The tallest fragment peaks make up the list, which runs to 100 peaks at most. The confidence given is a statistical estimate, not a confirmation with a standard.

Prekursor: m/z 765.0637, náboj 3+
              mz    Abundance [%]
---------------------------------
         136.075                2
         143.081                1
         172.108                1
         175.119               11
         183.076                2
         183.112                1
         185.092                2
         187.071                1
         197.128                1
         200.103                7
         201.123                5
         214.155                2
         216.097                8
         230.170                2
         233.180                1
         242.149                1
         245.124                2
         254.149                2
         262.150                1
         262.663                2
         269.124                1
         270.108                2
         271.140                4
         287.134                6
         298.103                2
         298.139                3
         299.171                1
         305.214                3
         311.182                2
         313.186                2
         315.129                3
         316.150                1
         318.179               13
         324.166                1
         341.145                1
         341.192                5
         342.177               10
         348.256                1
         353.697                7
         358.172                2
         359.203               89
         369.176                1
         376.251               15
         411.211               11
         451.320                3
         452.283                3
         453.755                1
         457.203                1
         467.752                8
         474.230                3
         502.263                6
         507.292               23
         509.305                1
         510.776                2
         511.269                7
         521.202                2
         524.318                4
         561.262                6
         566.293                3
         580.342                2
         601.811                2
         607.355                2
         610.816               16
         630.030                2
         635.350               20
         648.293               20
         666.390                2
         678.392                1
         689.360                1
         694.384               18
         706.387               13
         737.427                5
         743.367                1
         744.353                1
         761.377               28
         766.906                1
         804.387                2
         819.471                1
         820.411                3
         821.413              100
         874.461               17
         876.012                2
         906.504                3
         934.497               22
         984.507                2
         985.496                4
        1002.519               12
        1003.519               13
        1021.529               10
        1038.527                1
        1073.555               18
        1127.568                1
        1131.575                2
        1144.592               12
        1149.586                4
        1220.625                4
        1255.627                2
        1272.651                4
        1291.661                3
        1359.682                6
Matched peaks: 143.08 = int(AA), 172.11 = int(QA-28), 175.12 = y1, 183.11 = int(IS-18), 185.09 = int(PS), 187.07 = int(AD), 200.10 = int(QA), 201.12 = int(IS), 214.16 = int(QI-28), 216.10 = int(SQ), 242.15 = int(QI), 245.12 = y2-17, 262.15 = y2, 269.12 = int(SQA-18), 271.14 = int(QAA), 287.13 = int(SQA), 298.14 = int(DIS-18), 305.21 = cleaved tag, 313.19 = int(AQI), 315.13 = int(QAD), 316.15 = int(DIS), 341.19 = y3-18, 342.18 = y3-17, 348.26 = a1, 358.17 = int(SQAA), 359.20 = y3, 376.25 = b1, 457.20 = y4-17, 474.23 = y4, 507.29 = b2, 561.26 = y5, 607.36 = a3, 635.35 = b3, 648.29 = y6, 678.39 = a4, 689.36 = b4-17, 706.39 = b4, 743.37 = y7-18, 744.35 = y7-17, 761.38 = y7, 804.39 = b5-17, 821.41 = b5, 874.46 = y8, 906.50 = a6, 934.50 = b6, 984.51 = y9-18, 985.50 = y9-17, 1002.52 = y9, 1003.52 = b7-18, 1021.53 = b7, 1073.56 = y10, 1127.57 = y11-17, 1131.58 = b8-18, 1144.59 = y11, 1149.59 = b8, 1220.63 = b9, 1255.63 = y12-17, 1272.65 = y12, 1291.66 = b10, 1359.68 = y13
Best match: [TMTpro]-AMQADISQAAQILSSDPSR
Match confidence: 99%
Competing matches: nothing close
Modified residues: a TMTpro tag on the N-terminus; Calculated monoisotopic mass: 2292.1704 Da; Error: -0.5 ppm; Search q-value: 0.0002; From protein: Lamina-associated polypeptide 2, isoform alpha (TMPO, P42166); Residues: 592-610; Protein's organism: Homo sapiens; Precursor neutral mass: 2292.169 Da

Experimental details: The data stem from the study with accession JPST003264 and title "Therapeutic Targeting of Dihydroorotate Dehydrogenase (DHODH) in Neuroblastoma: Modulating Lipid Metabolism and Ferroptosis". Sample species: Homo sapiens. The study tests whether the multi-kinase inhibitor Regorafenib acts through DHODH inhibition in neuroblastoma. Proteomes of SK-N-BE(2)C cells treated with Regorafenib or DMSO were compared with DHODH shRNA knockdown and LacZ control cells, three biological replicates each. All samples were multiplexed in one TMTpro 18-plex set and fractionated. Sample details: strain: SK-N-BE(2)C; material: cells; medium: DMEM with 10% fetal bovine serum; mixed conditions: Regorafenib vs DMSO vehicle, DHODH shRNA knockdown vs LacZ control; fraction: fraction 7. The proteins had been digested by trypsin. MS2 spectra: HCD, acquired on Orbitrap Fusion Lumos.